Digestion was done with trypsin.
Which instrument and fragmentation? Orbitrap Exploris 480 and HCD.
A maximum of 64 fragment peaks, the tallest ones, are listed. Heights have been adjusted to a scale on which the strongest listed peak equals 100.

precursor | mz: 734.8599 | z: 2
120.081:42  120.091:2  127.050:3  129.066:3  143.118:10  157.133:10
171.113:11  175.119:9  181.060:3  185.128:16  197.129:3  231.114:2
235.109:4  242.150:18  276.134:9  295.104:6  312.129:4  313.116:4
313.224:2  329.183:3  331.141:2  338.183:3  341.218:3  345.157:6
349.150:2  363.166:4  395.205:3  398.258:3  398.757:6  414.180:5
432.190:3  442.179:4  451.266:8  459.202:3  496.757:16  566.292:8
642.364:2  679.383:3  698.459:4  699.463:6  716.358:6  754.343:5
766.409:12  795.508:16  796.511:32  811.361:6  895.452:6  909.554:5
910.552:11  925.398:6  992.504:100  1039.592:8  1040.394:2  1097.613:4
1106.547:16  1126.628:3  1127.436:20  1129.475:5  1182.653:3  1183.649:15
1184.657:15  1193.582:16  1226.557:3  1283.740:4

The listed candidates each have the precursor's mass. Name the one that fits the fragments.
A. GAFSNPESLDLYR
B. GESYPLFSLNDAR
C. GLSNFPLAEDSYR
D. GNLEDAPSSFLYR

Option: A; peptide: GAFSNPESLDLYR. The counts of b and y ions that match are 14 for A, 1 for B, 3 for C and 3 for D.

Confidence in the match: 0.99
Annotation:
m/z 175.119: y1 +R
m/z 338.183: y2 +Y
m/z 451.266: y3 +L
m/z 566.292: y4 +D
m/z 679.383: y5 +L
m/z 766.409: y6 +S
m/z 895.452: y7 +E
m/z 992.504: y8 +P
m/z 496.757: y8^2
m/z 1106.547: y9 +N
m/z 1193.582: y10 +S
m/z 129.066: b2 +GA
m/z 276.134: b3 +F
m/z 363.166: b4 +S
m/z 345.157: b4-18
m/z 459.202: b5-18
m/z 235.109: FS internal
m/z 331.141: FSN-18 internal
m/z 349.150: FSN internal
m/z 120.081: imm. F
Looks chimeric with: GLAVSDNGPC(mmts)LGYR (2+, m/z 734.34): b2 171.113, b3 242.150, b4 341.218, y3 395.205, y6 754.343, y7 811.361, y8 925.398